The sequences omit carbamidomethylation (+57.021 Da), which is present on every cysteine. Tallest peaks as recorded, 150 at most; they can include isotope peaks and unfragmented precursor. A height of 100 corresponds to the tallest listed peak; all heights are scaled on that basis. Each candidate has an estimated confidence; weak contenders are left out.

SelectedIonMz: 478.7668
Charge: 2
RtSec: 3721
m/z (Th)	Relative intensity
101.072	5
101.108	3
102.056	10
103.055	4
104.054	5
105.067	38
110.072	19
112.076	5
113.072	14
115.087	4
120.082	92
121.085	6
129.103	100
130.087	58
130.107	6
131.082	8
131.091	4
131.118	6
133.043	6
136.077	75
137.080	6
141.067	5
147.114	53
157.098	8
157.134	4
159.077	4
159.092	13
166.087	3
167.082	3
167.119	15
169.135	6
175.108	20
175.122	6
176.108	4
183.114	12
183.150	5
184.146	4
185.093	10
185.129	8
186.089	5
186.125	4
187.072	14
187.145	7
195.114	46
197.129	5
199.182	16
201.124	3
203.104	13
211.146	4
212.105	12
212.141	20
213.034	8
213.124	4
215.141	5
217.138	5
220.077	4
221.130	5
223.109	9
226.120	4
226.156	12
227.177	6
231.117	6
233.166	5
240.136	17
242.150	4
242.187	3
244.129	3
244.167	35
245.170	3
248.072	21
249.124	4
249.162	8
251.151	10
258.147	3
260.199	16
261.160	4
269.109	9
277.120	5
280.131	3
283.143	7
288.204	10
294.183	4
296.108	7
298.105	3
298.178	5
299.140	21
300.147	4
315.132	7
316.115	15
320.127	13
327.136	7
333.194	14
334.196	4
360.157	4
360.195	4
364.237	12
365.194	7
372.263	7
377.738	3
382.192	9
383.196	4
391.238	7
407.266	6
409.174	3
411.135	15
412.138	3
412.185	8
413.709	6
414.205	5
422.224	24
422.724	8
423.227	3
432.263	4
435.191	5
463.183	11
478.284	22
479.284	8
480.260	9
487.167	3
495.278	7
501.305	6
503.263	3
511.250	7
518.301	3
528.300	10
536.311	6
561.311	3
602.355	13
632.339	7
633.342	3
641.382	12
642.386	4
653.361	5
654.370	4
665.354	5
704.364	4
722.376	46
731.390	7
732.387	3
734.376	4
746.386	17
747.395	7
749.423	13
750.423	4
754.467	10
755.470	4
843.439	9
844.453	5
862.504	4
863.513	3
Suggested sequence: LPNAEVWK
Confidence: 0.99
Mods: none; Chemical formula: C45H69N11O12; Calculated monoisotopic mass: 955.5127 Da; Share of listed intensity explained: 23%; Protein match: Elongation of fatty acids protein (CAALFM_C305280CA, Q5AN96); Protein's organism: Candida albicans; Neutral mass: 955.519 Da
Interpreted peaks:
101.108,Imm-K
102.056,Imm-E
129.103,y1-18
130.087,y1-17
130.107,y1-18 isotope
131.091,y1-17 isotope
147.114,y1
159.092,Imm-W
183.150,a2
211.146,b2
333.194,y2
334.196,y2 isotope
413.709,y7-17^2+
422.224,y7^2+
422.724,y7^2+ isotope
423.227,y7^2+ 2nd isotope
432.263,y3
561.311,y4
632.339,y5
633.342,y5 isotope
746.386,y6
747.395,y6 isotope
843.439,y7

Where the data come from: Sample source (organism): Candida albicans. Proteins were subjected to digestion with trypsin. Spectra were acquired by HCD fragmentation; the instrument was LTQ Orbitrap Elite.